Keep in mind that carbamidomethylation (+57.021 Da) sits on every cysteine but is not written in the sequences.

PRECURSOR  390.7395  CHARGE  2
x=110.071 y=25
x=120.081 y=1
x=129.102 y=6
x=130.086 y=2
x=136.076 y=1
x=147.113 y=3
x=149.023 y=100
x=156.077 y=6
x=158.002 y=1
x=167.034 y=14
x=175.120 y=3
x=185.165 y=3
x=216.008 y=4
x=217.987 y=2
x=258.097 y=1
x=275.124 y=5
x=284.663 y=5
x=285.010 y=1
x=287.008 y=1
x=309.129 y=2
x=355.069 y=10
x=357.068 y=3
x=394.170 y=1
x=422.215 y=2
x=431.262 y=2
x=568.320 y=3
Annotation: y1 +K (147.113), y4 +GNI (431.262), y5 +H (568.320), y5²⁺ (284.663), y1-H2O (129.102), y1-NH3 (130.086), a2 (185.165), internal-HGN (309.129), internal-HGNI (422.215), H immonium (110.071)
Candidates:
  LVHGNIK | 85%
  other | 15%
PTMs: none | Calculated mass: 779.4654 Da | Error: -1.2 ppm | Matched intensity: 26% | Cleavages seen: 3 of 6 | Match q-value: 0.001 | Observed mass: 779.464 Da

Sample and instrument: The biological source of the sample is Arabidopsis thaliana. The digestion used trypsin. Instrument and fragmentation method: Q Exactive HF-X, HCD.